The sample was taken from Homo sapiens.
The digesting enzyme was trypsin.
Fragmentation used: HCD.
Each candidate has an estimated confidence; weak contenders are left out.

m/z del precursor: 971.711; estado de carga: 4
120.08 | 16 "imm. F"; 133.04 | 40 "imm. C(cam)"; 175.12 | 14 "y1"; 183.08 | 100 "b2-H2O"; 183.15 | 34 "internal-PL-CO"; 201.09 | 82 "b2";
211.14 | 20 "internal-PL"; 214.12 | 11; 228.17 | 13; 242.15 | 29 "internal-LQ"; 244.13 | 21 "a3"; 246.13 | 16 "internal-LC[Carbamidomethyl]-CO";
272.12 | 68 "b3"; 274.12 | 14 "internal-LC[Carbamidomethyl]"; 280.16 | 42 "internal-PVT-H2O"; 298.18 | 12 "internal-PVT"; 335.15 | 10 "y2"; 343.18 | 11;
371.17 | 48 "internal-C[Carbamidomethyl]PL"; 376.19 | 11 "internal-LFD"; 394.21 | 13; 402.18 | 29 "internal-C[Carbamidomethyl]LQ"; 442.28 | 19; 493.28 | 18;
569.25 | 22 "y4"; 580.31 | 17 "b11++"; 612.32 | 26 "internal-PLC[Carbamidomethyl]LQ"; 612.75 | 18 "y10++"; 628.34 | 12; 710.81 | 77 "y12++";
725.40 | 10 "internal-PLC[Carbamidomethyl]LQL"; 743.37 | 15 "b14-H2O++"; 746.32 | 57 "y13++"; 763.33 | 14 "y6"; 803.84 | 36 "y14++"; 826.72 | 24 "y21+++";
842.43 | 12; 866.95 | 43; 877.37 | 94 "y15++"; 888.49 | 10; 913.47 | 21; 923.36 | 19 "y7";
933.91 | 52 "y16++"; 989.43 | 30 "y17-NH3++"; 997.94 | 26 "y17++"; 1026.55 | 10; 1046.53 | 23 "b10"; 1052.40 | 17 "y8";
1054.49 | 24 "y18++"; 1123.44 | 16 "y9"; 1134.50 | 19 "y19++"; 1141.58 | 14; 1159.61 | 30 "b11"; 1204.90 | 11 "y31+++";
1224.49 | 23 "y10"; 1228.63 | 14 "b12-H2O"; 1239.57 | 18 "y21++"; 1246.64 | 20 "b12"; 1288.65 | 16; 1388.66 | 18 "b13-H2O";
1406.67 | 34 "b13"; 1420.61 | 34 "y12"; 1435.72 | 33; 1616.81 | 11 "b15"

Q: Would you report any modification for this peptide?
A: Yes. Mods: acetylation on the N-terminus, carbamidomethylation on C13, carbamidomethylation on C16, carbamidomethylation on C28 and carbamidomethylation on C33.

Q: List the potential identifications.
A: [Acetyl]-SAAPGLLHQELSC[Carbamidomethyl]PLC[Carbamidomethyl]LQLFDAPVTAEC[Carbamidomethyl]GHSFC[Carbamidomethyl]R
P(correct): 0.99